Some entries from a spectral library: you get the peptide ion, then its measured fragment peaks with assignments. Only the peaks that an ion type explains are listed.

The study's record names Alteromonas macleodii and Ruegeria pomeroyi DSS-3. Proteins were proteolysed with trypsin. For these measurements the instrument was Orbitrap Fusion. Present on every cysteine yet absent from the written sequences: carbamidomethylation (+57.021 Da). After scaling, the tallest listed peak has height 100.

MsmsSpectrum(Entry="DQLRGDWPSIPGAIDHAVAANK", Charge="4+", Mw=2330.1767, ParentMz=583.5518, ms2=[(159.091,54.9,"Imm-W"),(226.118,74.7,"internal PGA"),(244.093,23.0,"b2"),(244.129,19.9,"y2-NH3"),(261.155,30.6,"y2"),(300.156,27.3,"internal AID"),(388.543,37.0,"y12^3"),(403.230,33.0,"y4"),(454.232,23.2,"internal PGAID"),(533.786,29.5,"y11^2"),(573.330,19.7,"y6"),(673.360,32.2,"y14-H2O^2"),(685.324,89.9,"b6"),(710.394,23.1,"y7"),(744.885,48.1,"b14-H2O^2"),(745.386,52.4,"b14-H2O^2 13C"),(825.424,30.3,"y8"),(871.406,100.0,"b7"),(1037.477,55.5,"b9-H2O"),(1055.487,27.1,"b9")])
P(correct): 0.99

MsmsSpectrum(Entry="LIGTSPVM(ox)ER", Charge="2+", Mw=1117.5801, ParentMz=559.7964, ms2=[(175.119,16.7,"y1"),(199.180,100.0,"a2"),(227.175,18.8,"b2"),(284.197,5.2,"b3"),(304.161,2.8,"y2"),(324.162,9.3,"y5^2"),(358.671,3.3,"y6-H2O^2"),(387.197,3.4,"y3-CH4SO"),(437.708,5.6,"y8-H2O^2"),(583.320,21.0,"y5-CH4SO"),(647.317,24.1,"y5"),(670.353,15.0,"y6-CH4SO"),(734.349,15.7,"y6"),(771.401,7.1,"y7-CH4SO"),(828.421,90.8,"y8-CH4SO"),(835.396,5.8,"y7"),(874.408,7.7,"y8-H2O"),(892.419,61.4,"y8"),(941.500,4.2,"y9-CH4SO")])
P(correct): 0.99

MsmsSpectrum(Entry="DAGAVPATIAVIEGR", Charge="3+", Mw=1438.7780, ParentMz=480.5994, ms2=[(157.133,15.6,"internal IA-CO"),(158.092,15.7,"y1-NH3"),(159.076,73.3,"a2"),(169.097,19.6,"internal PA"),(169.133,4.8,"internal VP-CO"),(171.112,10.5,"internal AV"),(175.119,36.9,"y1"),(185.128,10.7,"internal IA"),(185.165,8.8,"internal VI-CO"),(187.071,45.9,"b2"),(187.144,10.2,"internal TI-CO"),(197.128,3.4,"internal VP"),(213.159,3.1,"internal VI"),(215.115,3.6,"y2-NH3"),(215.139,9.2,"internal TI"),(228.135,4.7,"internal GAV"),(232.140,60.8,"y2"),(243.133,4.2,"internal IE"),(244.092,43.2,"b3"),(252.134,29.8,"internal PAT-H2O"),(270.144,25.9,"internal PAT"),(287.134,13.5,"a4"),(299.173,3.7,"internal AGAV"),(315.129,65.6,"b4"),(344.153,8.2,"y3-NH3"),(361.182,42.7,"y3"),(383.229,5.2,"internal PATI"),(386.204,3.6,"a5"),(414.197,28.1,"b5"),(454.264,4.5,"internal PATIA"),(474.267,74.7,"y4"),(504.798,4.2,"y10-H2O^2"),(553.334,3.3,"internal PATIAV"),(573.335,81.8,"y5"),(644.371,100.0,"y6"),(683.334,14.2,"b8"),(757.456,17.8,"y7"),(858.502,16.8,"y8"),(929.532,14.5,"y9"),(1026.596,17.7,"y10")])
P(correct): 0.99

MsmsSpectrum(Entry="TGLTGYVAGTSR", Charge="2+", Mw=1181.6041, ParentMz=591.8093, ms2=[(158.093,4.4,"y1-NH3"),(159.076,29.7,"b2"),(171.113,4.5,"internal GL"),(175.119,12.3,"y1"),(187.144,5.4,"internal LT-CO"),(197.128,7.0,"internal LT-H2O"),(215.139,12.9,"internal LT"),(245.125,5.0,"y2-NH3"),(254.150,10.2,"b3-H2O"),(262.151,5.0,"y2"),(272.160,28.5,"b3"),(320.160,3.7,"internal GYV"),(322.140,11.7,"internal TGY"),(329.182,3.6,"internal GLTG"),(355.198,9.4,"b4-H2O"),(363.199,3.9,"y3"),(373.207,9.1,"b4"),(403.194,5.6,"y4-NH3"),(412.220,5.4,"b5-H2O"),(420.221,30.5,"y4"),(430.230,3.6,"b5"),(447.229,4.8,"y9-H2O^2"),(474.232,8.5,"y5-NH3"),(491.257,62.7,"y5"),(573.301,3.7,"y6-NH3"),(575.283,5.3,"b6-H2O"),(753.389,33.2,"y7"),(810.411,94.0,"y8"),(911.458,100.0,"y9"),(1024.541,5.7,"y10"),(1081.562,4.0,"y11")])
P(correct): 0.99

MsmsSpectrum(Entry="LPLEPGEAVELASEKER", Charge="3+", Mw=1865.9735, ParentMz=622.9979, ms2=[(155.081,12.0,"internal PG"),(171.113,6.9,"internal AV"),(175.119,28.8,"y1"),(183.149,77.0,"a2"),(187.071,10.8,"internal GE"),(201.123,6.6,"internal VE-CO"),(211.144,70.3,"b2"),(215.139,18.5,"internal LE-CO"),(229.117,6.4,"internal VE"),(243.134,12.4,"internal LE"),(258.106,12.8,"internal GEA"),(284.124,32.5,"internal EPG"),(304.161,9.0,"y2"),(306.218,6.2,"b3-H2O"),(324.228,11.2,"b3"),(324.667,7.9,"y5^2"),(340.186,50.9,"internal PLE"),(355.161,39.8,"internal PGEA"),(360.188,12.0,"y6^2"),(416.730,10.4,"y7^2"),(425.278,7.2,"a4"),(432.256,18.6,"y3"),(453.271,22.7,"b4"),(472.245,11.2,"y8-H2O^2"),(481.249,6.1,"y8^2"),(561.298,12.2,"y4"),(583.271,19.1,"internal PGEAVE"),(585.302,12.3,"y16^3"),(585.636,17.8,"y16^3 13C"),(648.330,59.6,"y5"),(659.336,10.2,"y12^2"),(698.855,5.9,"y13-H2O^2"),(699.360,8.2,"y13-H2O^2 13C"),(707.861,100.0,"y13^2"),(719.367,77.2,"y6"),(736.391,11.2,"b7"),(763.378,18.9,"y14-H2O^2"),(772.383,10.4,"y14^2"),(772.883,11.5,"y14^2 13C"),(807.423,22.3,"b8"),(828.924,6.0,"y15^2"),(832.451,52.1,"y7"),(906.488,10.5,"b9"),(943.485,8.8,"y8-H2O"),(961.494,66.7,"y8"),(1035.536,15.9,"b10"),(1060.563,22.8,"y9"),(1131.600,16.1,"y10"),(1317.655,9.2,"y12"),(1414.713,14.5,"y13")])
P(correct): 0.99

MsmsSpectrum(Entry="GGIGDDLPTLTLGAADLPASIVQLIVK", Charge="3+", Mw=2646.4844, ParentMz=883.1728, ms2=[(228.134,20.3,"b3"),(238.117,12.5,"internal PAS-H2O"),(246.181,11.6,"y2"),(256.128,16.1,"internal PAS"),(258.108,7.8,"internal AAD"),(272.160,6.8,"internal TLG"),(286.138,13.3,"internal IGD"),(315.130,12.7,"internal GAAD"),(341.217,16.9,"internal IVQ"),(343.160,7.4,"internal GIGD"),(369.213,11.9,"internal LPAS"),(400.180,6.2,"b5"),(454.303,8.5,"internal IVQL"),(468.282,9.2,"internal PASIV"),(472.348,8.3,"y4"),(497.197,15.7,"b6-H2O"),(534.344,24.9,"y10^2"),(596.341,13.0,"internal PASIVQ"),(600.295,10.5,"a7"),(600.407,10.7,"y5"),(610.279,12.7,"b7-H2O"),(628.290,18.6,"b7"),(699.475,17.2,"y6"),(812.561,7.4,"y7"),(899.595,22.8,"y8"),(939.478,6.5,"b10"),(1022.516,8.9,"b11-H2O"),(1040.533,8.7,"b11"),(1067.679,100.0,"y10"),(1467.732,16.0,"b16")])
P(correct): 0.99